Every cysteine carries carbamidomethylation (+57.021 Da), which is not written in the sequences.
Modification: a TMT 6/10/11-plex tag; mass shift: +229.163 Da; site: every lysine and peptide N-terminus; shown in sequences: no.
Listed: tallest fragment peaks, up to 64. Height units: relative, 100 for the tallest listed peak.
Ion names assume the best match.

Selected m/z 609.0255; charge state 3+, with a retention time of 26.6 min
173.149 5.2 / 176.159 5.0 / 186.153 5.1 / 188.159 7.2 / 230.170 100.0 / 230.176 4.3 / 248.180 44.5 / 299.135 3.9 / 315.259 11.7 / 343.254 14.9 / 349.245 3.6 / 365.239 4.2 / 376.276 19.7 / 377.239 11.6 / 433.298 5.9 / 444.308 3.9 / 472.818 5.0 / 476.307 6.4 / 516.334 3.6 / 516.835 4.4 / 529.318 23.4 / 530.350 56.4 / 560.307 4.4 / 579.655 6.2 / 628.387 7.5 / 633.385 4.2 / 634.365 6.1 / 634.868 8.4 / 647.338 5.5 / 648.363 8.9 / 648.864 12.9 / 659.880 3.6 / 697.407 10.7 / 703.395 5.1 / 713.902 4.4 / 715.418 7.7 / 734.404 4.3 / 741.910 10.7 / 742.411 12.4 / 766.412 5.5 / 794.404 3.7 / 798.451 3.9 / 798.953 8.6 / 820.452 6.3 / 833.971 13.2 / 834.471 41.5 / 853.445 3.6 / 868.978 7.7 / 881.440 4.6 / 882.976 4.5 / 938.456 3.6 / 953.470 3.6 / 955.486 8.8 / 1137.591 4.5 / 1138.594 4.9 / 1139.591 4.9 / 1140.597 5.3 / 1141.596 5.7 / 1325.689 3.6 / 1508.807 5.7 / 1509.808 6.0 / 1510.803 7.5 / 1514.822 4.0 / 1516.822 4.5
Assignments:
- 230.170: intact tag
- 315.259: a1
- 343.254: b1
- 376.276: y1
- 433.298: y2
- 444.308: y4 2+
- 472.818: y5 2+
- 516.334: y6 2+
- 516.835: y6 2+ isotope
- 530.350: y3
- 560.307: b3
- 633.385: y8 2+
- 647.338: b4
- 648.363: b8 2+
- 648.864: b8 2+ isotope
- 741.910: y10 2+
- 742.411: y10 2+ isotope
- 766.412: a5
- 794.404: b5
- 853.445: a6
- 881.440: b6
- 938.456: b7
Peptide matches: {"LGCSFSGKPGK": "high, 99%"}
Mods: only the fixed ones
Precursor error: +0.6 ppm
Bonds covered: 9 of 10
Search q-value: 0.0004
Species: Rattus norvegicus
Residues the ladder does not order: G2-C3

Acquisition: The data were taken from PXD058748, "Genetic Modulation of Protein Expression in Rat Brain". The sample originates from Rattus norvegicus. Sample details: material: whole brain. Digestion of the proteins employed trypsin. Mass spectrometer: Orbitrap Fusion. Fragmentation method: HCD.